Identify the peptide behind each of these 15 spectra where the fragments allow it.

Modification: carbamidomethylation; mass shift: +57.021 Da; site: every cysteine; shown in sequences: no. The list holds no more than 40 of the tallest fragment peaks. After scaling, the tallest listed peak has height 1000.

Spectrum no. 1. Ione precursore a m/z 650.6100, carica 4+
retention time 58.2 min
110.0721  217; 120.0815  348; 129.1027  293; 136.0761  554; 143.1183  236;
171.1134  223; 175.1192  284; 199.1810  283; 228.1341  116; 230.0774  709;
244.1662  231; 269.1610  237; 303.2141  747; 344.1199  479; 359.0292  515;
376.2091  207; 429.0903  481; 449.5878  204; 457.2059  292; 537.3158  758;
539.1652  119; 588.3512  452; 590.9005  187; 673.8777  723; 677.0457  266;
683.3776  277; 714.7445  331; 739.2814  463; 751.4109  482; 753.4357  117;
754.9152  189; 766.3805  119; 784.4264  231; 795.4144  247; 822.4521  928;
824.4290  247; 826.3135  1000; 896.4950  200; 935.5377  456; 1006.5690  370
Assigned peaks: 175.1192 is y1 | 303.2141 is y2 | 588.3512 is y5 | 751.4109 is y6 | 376.2091 is y6++ | 822.4521 is y7 | 935.5377 is y8 | 1006.5690 is y9 | 673.8777 is y13++ | 449.5878 is y13+++ | 795.4144 is y15++ | 784.4264 is b7 | 824.4290 is b16-NH3++ | 143.1183 is internal GL-CO | 171.1134 is internal GL | 228.1341 is internal LN | 136.0761 is Imm-Y
Interpretation: [+42.0106]-AGLNVMRIINEPTAAAIAYGLDKR - highly likely
Calculated mass: 2598.3952 Da
Precursor error: +6.0 ppm
Bonds covered: 10 of 23
Taxon: Homo sapiens
Neutral mass: 2598.411 Da

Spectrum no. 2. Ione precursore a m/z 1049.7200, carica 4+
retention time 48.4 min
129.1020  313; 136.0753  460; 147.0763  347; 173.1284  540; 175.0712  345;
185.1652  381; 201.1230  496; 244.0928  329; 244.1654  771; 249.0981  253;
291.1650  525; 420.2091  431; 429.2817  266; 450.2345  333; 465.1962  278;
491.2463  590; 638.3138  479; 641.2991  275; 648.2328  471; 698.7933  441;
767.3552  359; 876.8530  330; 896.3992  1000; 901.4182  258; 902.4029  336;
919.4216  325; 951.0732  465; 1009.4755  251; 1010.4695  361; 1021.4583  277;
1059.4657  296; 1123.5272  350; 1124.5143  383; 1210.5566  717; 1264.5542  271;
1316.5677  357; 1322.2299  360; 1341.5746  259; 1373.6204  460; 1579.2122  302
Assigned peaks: 291.1650 is y3 | 420.2091 is y4 | 491.2463 is y5 | 638.3138 is y6 | 767.3552 is y7 | 896.3992 is y8 | 1009.4755 is y9 | 1123.5272 is y10 | 1210.5566 is y11 | 1373.6204 is y12 | 129.1020 is y1-H2O | 136.0753 is Imm-Y
Interpretation: [+42.0106]-AAAAAATRTARQHPPADSSVTMEDMNEYSNIEEFAEGSK - highly likely
Calculated mass: 4194.8859 Da
Precursor error: -8.3 ppm
Bonds covered: 10 of 38
Taxon: Homo sapiens
Neutral mass: 4194.851 Da

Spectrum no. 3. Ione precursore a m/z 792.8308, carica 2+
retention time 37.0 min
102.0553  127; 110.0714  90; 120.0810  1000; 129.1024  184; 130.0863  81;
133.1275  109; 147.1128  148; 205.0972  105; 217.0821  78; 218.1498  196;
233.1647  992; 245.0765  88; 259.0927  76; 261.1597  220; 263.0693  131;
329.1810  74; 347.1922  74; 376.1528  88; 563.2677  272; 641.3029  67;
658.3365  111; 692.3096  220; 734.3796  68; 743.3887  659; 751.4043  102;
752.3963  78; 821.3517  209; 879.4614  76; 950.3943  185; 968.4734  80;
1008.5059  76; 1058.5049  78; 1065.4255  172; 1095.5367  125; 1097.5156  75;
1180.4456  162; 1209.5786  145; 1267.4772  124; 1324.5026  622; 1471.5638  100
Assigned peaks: 147.1128 is y1 | 218.1498 is y2 | 347.1922 is y3 | 563.2677 is y5 | 692.3096 is y6 | 821.3517 is y7 | 950.3943 is y8 | 1065.4255 is y9 | 1180.4456 is y10 | 1267.4772 is y11 | 1324.5026 is y12 | 1471.5638 is y13 | 261.1597 is b2 | 129.1024 is y1-H2O | 130.0863 is y1-NH3 | 329.1810 is y3-H2O | 233.1647 is a2 | 205.0972 is internal FG | 217.0821 is internal ES | 245.0765 is internal DE | 259.0927 is internal EE | 102.0553 is Imm-E | 120.0810 is Imm-F
Interpretation: LFGSDDEEESEEAK - almost certain
Calculated mass: 1583.6475 Da
Precursor error: -0.3 ppm
Bonds covered: 12 of 13
Taxon: Homo sapiens
Neutral mass: 1583.647 Da

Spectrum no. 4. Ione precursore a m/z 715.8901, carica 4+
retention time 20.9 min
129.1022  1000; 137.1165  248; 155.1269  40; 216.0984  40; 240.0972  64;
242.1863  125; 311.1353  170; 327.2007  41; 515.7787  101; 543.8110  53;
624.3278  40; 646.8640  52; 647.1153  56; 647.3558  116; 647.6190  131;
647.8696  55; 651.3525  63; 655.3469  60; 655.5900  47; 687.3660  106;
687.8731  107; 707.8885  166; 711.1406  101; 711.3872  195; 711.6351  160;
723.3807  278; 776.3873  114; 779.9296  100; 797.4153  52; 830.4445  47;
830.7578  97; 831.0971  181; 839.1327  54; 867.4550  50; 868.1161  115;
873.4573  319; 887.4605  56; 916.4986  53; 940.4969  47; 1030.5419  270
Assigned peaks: 647.3558 is y5 | 776.3873 is y6 | 624.3278 is y10++ | 723.3807 is y12++ | 779.9296 is y13++ | 830.4445 is y14++ | 887.4605 is y15++ | 830.7578 is y21+++ | 873.4573 is y22+++ | 655.3469 is y22++++ | 687.3660 is y23++++ | 242.1863 is b2 | 543.8110 is b9++ | 651.3525 is b11++ | 707.8885 is b12++ | 940.4969 is b8-H2O | 711.1406 is parent-H2O++++ | 711.3872 is parent-NH3++++ | 327.2007 is internal PTK | 711.6351 is parent-NH3++++ 13C | 831.0971 is y21+++ 13C
Interpretation: LKKTETQEKNTLPTKETIEQEKRS picked at isotope +1 - highly likely
Calculated mass: 2858.5349 Da
Bonds covered: 10 of 23
Taxon: Homo sapiens
Neutral mass: 2859.531 Da (M+1 peak)

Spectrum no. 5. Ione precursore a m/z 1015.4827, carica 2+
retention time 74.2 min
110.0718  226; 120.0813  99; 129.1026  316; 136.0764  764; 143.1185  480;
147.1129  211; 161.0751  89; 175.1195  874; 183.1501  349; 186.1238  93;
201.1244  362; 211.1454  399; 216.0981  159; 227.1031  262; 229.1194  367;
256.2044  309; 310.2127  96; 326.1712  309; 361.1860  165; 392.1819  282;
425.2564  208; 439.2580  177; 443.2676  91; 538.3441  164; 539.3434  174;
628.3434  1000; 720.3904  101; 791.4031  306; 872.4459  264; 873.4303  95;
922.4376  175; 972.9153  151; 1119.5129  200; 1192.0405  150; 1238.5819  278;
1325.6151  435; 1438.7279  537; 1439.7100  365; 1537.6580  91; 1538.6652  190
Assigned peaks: 175.1195 is y1 | 361.1860 is y3 | 628.3434 is y6 | 791.4031 is y7 | 922.4376 is y8 | 1238.5819 is y12 | 1325.6151 is y13 | 1438.7279 is y14 | 201.1244 is internal TV | 216.0981 is internal NT | 136.0764 is Imm-Y
Interpretation: [+43.0058]-YANTVLSGGTTMYPGIADR - highly likely
Calculated mass: 2028.9575 Da
Precursor error: -3.3 ppm
Bonds covered: 8 of 18
Neutral mass: 2028.951 Da

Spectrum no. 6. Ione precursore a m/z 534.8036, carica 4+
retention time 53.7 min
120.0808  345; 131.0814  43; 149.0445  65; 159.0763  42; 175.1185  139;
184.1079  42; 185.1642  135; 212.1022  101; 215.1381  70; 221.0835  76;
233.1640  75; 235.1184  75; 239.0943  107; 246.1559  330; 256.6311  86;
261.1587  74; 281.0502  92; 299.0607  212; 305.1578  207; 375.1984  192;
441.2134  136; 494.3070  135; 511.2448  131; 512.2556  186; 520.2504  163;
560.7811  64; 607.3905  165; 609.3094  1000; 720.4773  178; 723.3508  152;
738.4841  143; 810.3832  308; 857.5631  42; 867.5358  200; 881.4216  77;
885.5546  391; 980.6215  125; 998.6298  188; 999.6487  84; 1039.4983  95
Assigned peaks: 175.1185 is y1 | 246.1559 is y2 | 375.1984 is y3 | 512.2556 is y4 | 256.6311 is y4++ | 609.3094 is y5 | 305.1578 is y5++ | 723.3508 is y6 | 810.3832 is y7 | 881.4216 is y8 | 441.2134 is y8++ | 1039.4983 is y10 | 520.2504 is y10++ | 738.4841 is b6 | 885.5546 is b7 | 998.6298 is b8 | 511.2448 is y10-H2O++ | 560.7811 is y11-H2O++ | 494.3070 is b4-H2O | 607.3905 is b5-H2O | 720.4773 is b6-H2O | 867.5358 is b7-H2O | 980.6215 is b8-H2O | 215.1381 is a2 | 857.5631 is a7 | 131.0814 is internal GT-CO | 159.0763 is internal GT | 184.1079 is internal NP-CO | 212.1022 is internal NP | 233.1640 is internal LF-CO | 235.1184 is internal PH | 261.1587 is internal LF | 120.0808 is Imm-F
Interpretation: LQ[+0.9840]LRLLFLVGTASNPHEAR - about even; Q[+0.9840]LLRLLFLVGTASNPHEAR - about even
These differ by one swap of neighbours.
Neutral mass: 2135.185 Da

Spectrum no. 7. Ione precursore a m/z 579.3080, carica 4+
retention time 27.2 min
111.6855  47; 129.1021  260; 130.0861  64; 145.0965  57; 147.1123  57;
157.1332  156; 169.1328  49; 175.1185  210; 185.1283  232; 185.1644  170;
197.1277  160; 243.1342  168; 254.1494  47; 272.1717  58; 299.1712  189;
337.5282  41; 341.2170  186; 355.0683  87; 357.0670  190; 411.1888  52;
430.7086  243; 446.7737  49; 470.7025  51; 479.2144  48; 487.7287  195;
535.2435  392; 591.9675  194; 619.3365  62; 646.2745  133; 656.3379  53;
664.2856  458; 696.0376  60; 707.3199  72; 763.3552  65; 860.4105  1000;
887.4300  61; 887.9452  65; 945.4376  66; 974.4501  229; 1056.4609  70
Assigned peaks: 175.1185 is y1 | 535.2435 is y5 | 664.2856 is y6 | 763.3552 is y7 | 860.4105 is y8 | 430.7086 is y8++ | 974.4501 is y9 | 487.7287 is y9++ | 646.2745 is y6-H2O | 479.2144 is y9-NH3++ | 129.1021 is a1 | 157.1332 is internal IA-CO | 169.1328 is internal PV-CO | 185.1283 is internal IA | 197.1277 is internal PV | 299.1712 is internal IAN
Interpretation: [+43.0058]-IRQMSGAQIKIANPVEGSTDR - highly likely
Calculated mass: 2313.1859 Da
Precursor error: +7.3 ppm
Bonds covered: 6 of 20
Taxon: Homo sapiens
Neutral mass: 2313.203 Da

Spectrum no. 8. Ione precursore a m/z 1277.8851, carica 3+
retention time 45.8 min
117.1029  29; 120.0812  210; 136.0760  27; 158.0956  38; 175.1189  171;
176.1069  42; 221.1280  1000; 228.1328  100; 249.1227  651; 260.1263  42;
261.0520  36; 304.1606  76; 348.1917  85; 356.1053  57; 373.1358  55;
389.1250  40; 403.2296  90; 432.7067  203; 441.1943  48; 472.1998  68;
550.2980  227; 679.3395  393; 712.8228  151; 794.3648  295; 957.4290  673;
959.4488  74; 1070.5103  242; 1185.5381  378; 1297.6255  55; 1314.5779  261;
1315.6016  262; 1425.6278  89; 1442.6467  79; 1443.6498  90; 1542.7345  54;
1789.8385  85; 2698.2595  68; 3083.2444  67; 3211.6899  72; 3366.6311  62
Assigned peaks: 175.1189 is y1 | 304.1606 is y2 | 403.2296 is y3 | 550.2980 is y4 | 679.3395 is y5 | 794.3648 is y6 | 957.4290 is y7 | 1070.5103 is y8 | 1185.5381 is y9 | 1314.5779 is y10 | 1442.6467 is y11 | 1789.8385 is y14 | 1425.6278 is y11-NH3 | 712.8228 is y11-H2O++ | 221.1280 is internal TF-CO | 228.1328 is internal VQ | 249.1227 is internal TF | 348.1917 is internal TFV | 373.1358 is internal QED | 472.1998 is internal VQED | 120.0812 is Imm-F | 136.0760 is Imm-Y | 1443.6498 is y11 13C
Interpretation: HFALFFNQGQ[+0.9840]CCCAGSRTFVQEDIYDEFVER - less likely; HFALFFNQ[+0.9840]GQCCCAGSRTFVQEDIYDEFVER - less likely; HFALFFNQGQCCCAGSRTFVQEDIYDEFVER picked at isotope +1 - less likely; HFALFFN[+0.9840]QGQCCCAGSRTFVQEDIYDEFVER - less likely
Taxon: Homo sapiens
Neutral mass: 3830.633 Da

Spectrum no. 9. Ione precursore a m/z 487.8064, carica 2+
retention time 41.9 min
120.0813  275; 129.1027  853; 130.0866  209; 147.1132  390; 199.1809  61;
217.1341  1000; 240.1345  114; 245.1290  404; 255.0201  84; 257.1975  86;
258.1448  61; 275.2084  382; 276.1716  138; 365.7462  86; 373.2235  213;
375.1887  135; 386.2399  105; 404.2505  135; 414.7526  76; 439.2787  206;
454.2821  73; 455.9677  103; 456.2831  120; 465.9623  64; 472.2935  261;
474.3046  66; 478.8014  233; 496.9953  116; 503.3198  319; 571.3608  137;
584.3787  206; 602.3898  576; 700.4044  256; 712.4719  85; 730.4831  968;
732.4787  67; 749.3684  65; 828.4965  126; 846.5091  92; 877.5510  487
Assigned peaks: 147.1132 is y1 | 275.2084 is y2 | 404.2505 is y3 | 503.3198 is y4 | 602.3898 is y5 | 730.4831 is y6 | 365.7462 is y6++ | 877.5510 is y7 | 439.2787 is y7++ | 245.1290 is b2 | 373.2235 is b3 | 472.2935 is b4 | 571.3608 is b5 | 700.4044 is b6 | 828.4965 is b7 | 414.7526 is b7++ | 129.1027 is y1-H2O | 130.0866 is y1-NH3 | 257.1975 is y2-H2O | 386.2399 is y3-H2O | 584.3787 is y5-H2O | 712.4719 is y6-H2O | 454.2821 is b4-H2O | 217.1341 is a2 | 478.8014 is parent-H2O++ | 240.1345 is internal EK-H2O | 258.1448 is internal EK | 276.1716 is internal FK | 456.2831 is internal KVVE | 474.3046 is internal FKVV | 120.0813 is Imm-F
Interpretation: PFKVVEKK - almost certain
Calculated mass: 973.5961 Da
Precursor error: +2.2 ppm
Bonds covered: 7 of 7
Taxon: Homo sapiens
Neutral mass: 973.598 Da

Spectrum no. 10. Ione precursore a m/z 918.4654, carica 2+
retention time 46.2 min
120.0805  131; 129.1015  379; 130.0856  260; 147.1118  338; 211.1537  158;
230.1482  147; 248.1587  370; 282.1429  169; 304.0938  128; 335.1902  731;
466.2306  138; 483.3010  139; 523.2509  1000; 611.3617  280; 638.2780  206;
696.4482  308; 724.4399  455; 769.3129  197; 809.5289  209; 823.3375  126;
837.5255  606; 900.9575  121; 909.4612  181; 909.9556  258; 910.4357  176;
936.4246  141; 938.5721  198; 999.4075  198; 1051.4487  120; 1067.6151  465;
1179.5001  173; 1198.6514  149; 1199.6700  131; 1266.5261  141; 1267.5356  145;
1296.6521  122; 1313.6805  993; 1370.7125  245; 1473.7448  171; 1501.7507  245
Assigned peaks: 147.1118 is y1 | 248.1587 is y2 | 335.1902 is y3 | 466.2306 is y4 | 523.2509 is y5 | 638.2780 is y6 | 769.3129 is y7 | 999.4075 is y9 | 483.3010 is b4 | 611.3617 is b5 | 724.4399 is b6 | 837.5255 is b7 | 938.5721 is b8 | 1067.6151 is b9 | 1198.6514 is b10 | 1313.6805 is b11 | 1370.7125 is b12 | 1501.7507 is b13 | 129.1015 is y1-H2O | 130.0856 is y1-NH3 | 230.1482 is y2-H2O | 1296.6521 is b11-NH3 | 696.4482 is a6 | 809.5289 is a7 | 1473.7448 is a13 | 909.4612 is parent-H2O++ | 909.9556 is parent-NH3++ | 304.0938 is internal MDG
Interpretation: RVINQILTEMDGMSTK - almost certain
Calculated mass: 1834.9281 Da
Precursor error: -6.5 ppm
Bonds covered: 12 of 15
Taxon: Homo sapiens
Neutral mass: 1834.916 Da

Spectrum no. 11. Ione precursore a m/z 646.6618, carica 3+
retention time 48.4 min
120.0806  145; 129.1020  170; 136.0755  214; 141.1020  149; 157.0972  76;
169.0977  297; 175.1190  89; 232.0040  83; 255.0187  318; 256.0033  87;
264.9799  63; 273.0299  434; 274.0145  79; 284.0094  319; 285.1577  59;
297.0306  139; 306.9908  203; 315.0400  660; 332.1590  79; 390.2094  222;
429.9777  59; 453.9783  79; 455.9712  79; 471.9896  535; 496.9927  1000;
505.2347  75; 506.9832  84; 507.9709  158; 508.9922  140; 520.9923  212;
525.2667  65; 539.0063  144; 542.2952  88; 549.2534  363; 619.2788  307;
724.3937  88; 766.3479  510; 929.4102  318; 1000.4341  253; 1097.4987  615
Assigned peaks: 175.1190 is y1 | 390.2094 is y3 | 505.2347 is y4 | 619.2788 is y5 | 766.3479 is y6 | 929.4102 is y7 | 1097.4987 is y9 | 549.2534 is y9++ | 724.3937 is b7-H2O | 285.1577 is internal NAV | 332.1590 is internal PAY | 120.0806 is Imm-F | 136.0755 is Imm-Y
Interpretation: [+43.0058]-VTNAVITVPAYFNDSQR - almost certain
Calculated mass: 1936.9643 Da
Precursor error: -0.4 ppm
Bonds covered: 7 of 16
Neutral mass: 1936.964 Da

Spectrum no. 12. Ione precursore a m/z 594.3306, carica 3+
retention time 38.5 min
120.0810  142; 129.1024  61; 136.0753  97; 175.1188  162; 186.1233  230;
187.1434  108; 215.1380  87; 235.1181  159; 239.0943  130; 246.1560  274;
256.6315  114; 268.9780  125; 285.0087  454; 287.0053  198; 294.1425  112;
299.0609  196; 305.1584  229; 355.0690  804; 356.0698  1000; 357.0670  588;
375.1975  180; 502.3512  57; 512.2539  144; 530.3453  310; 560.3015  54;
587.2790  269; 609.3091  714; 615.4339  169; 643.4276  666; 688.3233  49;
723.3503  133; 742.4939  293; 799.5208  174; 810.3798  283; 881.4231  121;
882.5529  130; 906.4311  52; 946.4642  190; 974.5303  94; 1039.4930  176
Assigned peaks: 175.1188 is y1 | 246.1560 is y2 | 375.1975 is y3 | 512.2539 is y4 | 256.6315 is y4++ | 609.3091 is y5 | 305.1584 is y5++ | 723.3503 is y6 | 810.3798 is y7 | 881.4231 is y8 | 1039.4930 is y10 | 530.3453 is b4 | 643.4276 is b5 | 742.4939 is b6 | 799.5208 is b7 | 882.5529 is b8-H2O | 502.3512 is a4 | 615.4339 is a5 | 235.1181 is internal PH | 120.0810 is Imm-F
Interpretation: RLLFLVGTASNPHEAR - almost certain
Calculated mass: 1779.9744 Da
Precursor error: -2.5 ppm
Bonds covered: 12 of 15
Taxon: Homo sapiens
Neutral mass: 1779.970 Da

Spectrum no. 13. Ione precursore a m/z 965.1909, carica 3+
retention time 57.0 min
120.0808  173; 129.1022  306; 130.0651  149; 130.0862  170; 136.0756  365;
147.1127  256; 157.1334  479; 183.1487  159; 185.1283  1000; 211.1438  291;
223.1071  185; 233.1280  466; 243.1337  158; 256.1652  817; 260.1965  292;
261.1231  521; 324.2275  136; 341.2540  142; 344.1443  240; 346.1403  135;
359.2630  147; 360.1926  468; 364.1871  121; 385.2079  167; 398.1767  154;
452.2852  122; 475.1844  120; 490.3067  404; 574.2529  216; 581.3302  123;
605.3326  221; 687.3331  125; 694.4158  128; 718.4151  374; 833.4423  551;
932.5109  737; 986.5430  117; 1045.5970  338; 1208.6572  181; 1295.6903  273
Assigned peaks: 147.1127 is y1 | 260.1965 is y2 | 359.2630 is y3 | 490.3067 is y4 | 605.3326 is y5 | 718.4151 is y6 | 833.4423 is y7 | 932.5109 is y8 | 1045.5970 is y9 | 1208.6572 is y10 | 1295.6903 is y11 | 185.1283 is b2 | 256.1652 is b3 | 129.1022 is y1-H2O | 130.0862 is y1-NH3 | 341.2540 is y3-H2O | 581.3302 is b6-H2O | 694.4158 is b7-H2O | 157.1334 is a2 | 233.1280 is internal PY-CO | 243.1337 is internal LE | 261.1231 is internal PY | 344.1443 is internal DLD | 346.1403 is internal DMV | 360.1926 is internal PYV | 364.1871 is internal ISY | 385.2079 is internal AALE | 475.1844 is internal DLDM | 136.0756 is Imm-Y
Interpretation: LAALETLDNGKPYVISYLVDLDMVLK - almost certain
Calculated mass: 2892.5558 Da
Precursor error: -1.7 ppm
Bonds covered: 13 of 25
Taxon: Homo sapiens
Neutral mass: 2892.551 Da

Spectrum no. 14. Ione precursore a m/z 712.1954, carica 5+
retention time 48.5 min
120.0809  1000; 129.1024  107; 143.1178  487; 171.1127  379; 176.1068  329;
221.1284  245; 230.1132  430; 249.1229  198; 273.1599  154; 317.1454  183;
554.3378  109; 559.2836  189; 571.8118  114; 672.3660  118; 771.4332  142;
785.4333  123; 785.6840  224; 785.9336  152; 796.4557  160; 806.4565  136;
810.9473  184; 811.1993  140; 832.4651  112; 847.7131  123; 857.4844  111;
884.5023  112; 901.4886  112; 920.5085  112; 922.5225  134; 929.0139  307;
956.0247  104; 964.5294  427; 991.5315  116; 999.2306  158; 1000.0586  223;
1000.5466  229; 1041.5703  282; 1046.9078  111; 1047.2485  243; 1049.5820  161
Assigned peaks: 230.1132 is y2 | 317.1454 is y3 | 559.2836 is y6 | 672.3660 is y7 | 929.0139 is y18++ | 964.5294 is y19++ | 1000.0586 is y20++ | 1049.5820 is y21++ | 884.5023 is y26+++ | 1046.9078 is y31+++ | 171.1127 is b2 | 956.0247 is y19-NH3++ | 991.5315 is y20-NH3++ | 143.1178 is a2 | 221.1284 is internal FT-CO | 249.1229 is internal FT | 120.0809 is Imm-F | 1047.2485 is y31+++ 13C
Interpretation: VAFTGSTEIGRVIQVAAGSSNLKRVTLELGGKSPN - highly likely
Calculated mass: 3555.9373 Da
Precursor error: +0.9 ppm
Bonds covered: 11 of 34
Taxon: Homo sapiens
Neutral mass: 3555.941 Da

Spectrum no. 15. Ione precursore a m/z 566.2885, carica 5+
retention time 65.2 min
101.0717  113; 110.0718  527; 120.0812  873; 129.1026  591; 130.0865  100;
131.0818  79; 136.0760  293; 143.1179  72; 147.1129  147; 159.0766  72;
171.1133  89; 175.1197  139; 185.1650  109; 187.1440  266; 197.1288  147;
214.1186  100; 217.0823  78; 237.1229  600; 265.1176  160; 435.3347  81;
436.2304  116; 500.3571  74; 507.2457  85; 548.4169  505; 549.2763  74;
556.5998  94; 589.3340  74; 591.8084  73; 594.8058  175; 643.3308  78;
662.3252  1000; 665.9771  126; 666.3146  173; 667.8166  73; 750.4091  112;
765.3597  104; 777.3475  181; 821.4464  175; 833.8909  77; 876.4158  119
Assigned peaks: 175.1197 is y1 | 436.2304 is y3 | 662.3252 is y5 | 777.3475 is y6 | 876.4158 is y7 | 507.2457 is y8++ | 765.3597 is y12++ | 833.8909 is y13++ | 665.9771 is y16+++ | 131.0818 is internal GT-CO | 159.0766 is internal GT | 217.0823 is internal SE | 110.0718 is Imm-H | 120.0812 is Imm-F | 666.3146 is y16+++ 13C
Interpretation: LKGTFATLSELHCDKLHVDPENFR - highly likely
Calculated mass: 2826.4123 Da
Precursor error: -2.2 ppm
Bonds covered: 9 of 23
Taxon: Homo sapiens
Neutral mass: 2826.406 Da

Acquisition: Sampled organism(s): Homo sapiens. Fragmented by HCD.